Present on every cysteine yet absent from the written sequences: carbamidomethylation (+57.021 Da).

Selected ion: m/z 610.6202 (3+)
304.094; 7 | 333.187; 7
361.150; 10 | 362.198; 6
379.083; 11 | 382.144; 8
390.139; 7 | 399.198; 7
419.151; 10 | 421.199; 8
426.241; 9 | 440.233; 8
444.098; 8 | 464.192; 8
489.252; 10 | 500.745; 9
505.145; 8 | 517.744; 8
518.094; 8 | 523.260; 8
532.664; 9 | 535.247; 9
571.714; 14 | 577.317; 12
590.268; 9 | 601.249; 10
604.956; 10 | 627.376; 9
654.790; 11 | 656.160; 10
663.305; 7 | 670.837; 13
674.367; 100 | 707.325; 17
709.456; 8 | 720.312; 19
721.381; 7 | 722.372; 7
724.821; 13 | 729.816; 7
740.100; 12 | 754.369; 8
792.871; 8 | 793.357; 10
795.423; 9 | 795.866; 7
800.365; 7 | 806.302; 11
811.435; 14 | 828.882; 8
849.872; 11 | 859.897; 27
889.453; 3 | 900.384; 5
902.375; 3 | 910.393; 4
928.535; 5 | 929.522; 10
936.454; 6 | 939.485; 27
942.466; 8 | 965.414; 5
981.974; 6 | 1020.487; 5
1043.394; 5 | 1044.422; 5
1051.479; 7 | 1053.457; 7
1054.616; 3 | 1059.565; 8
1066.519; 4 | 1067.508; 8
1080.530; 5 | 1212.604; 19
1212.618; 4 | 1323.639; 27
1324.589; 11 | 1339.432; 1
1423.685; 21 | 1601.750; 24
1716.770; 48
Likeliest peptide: LDCTQCLQHPWLMK
Confidence in the match: secure, 99%
PTMs: only the fixed ones | Formula: C79H124N22O22S3 | Monoisotopic mass: 1828.8423 Da | Error: -1.9 ppm | Matched intensity: 42% | Protein match: Myosin light chain kinase, smooth muscle (Mylk, Q6PDN3) | Location: 1730-1743 | Observed mass: 1828.839 Da | Residues the ladder does not order: C3-T4, C6-L7, L12-K14
Identified fragments: 361.150 is a3; 421.199 is int. HPW; 577.317 is y4; 604.956 is precursor-NH3 3+; 670.837 is y10 2+; 674.367 is y5; 720.312 is b11 2+; 792.871 is y12-NH3 2+; 811.435 is y6; 849.872 is y13-H2O 2+; 939.485 is y7; 1212.604 is y9; 1323.639 is y10-NH3; 1423.685 is y11-H2O; 1601.750 is y12; 1716.770 is y13

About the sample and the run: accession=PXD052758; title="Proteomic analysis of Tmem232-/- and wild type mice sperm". The origin of the sample is Mus musculus. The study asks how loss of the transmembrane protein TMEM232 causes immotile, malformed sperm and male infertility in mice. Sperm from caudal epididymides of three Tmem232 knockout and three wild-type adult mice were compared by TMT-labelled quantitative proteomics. The sample: material: sperm from caudal epididymis; time: 8 weeks old; multiplexed genotypes: Tmem232 knockout and wild type. Proteolysis was carried out with trypsin. Instrument | timsTOF Pro. Fragment peaks have been charge-reduced to 1+ wherever their charge could be determined.